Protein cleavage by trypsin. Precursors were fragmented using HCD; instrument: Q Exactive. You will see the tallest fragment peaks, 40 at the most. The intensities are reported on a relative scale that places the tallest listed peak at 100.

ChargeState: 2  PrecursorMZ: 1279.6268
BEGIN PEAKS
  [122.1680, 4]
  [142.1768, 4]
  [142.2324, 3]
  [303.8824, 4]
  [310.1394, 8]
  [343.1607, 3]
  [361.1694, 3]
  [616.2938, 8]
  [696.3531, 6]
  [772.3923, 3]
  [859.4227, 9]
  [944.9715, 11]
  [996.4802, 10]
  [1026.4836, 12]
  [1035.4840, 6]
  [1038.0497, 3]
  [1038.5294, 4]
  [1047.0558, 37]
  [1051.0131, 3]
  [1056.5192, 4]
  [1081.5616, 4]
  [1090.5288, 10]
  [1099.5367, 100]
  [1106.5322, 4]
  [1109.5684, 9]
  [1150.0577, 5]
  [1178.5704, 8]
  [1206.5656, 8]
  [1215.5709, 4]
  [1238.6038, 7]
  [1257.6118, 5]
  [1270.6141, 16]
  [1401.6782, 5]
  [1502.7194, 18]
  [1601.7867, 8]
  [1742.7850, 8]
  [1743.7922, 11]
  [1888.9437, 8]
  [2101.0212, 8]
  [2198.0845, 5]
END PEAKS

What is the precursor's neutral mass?
Mass (neutral) 2557.239 Da, computed as (m/z − 1.00728) × 2.

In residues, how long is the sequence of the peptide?
23 residues in total.

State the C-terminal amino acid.
K = lysine.

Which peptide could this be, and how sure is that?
{"TTGTPPDSSLVTYELHSRPEQDK": "near certain"}

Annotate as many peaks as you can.
310.1394 (internal PPD), 343.1607 (b4-H2O), 361.1694 (b4), 616.2938 (y5), 772.3923 (y6), 859.4227 (y7), 944.9715 (y16^2+), 996.4802 (y8), 1051.0131 (y18^2+), 1056.5192 (b11), 1090.5288 (y19-H2O^2+), 1099.5367 (y19^2+), 1109.5684 (y9), 1150.0577 (y20^2+), 1178.5704 (y21^2+), 1206.5656 (b22^2+), 1238.6038 (y10), 1270.6141 (precursor-H2O^2+), 1401.6782 (y11), 1502.7194 (y12), 1601.7867 (y13), 1888.9437 (y16), 2101.0212 (y18), 2198.0845 (y19)

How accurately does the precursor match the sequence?
The calculated m/z is 1279.6221, so the error is +3.7 ppm.

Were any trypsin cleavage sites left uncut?
None present.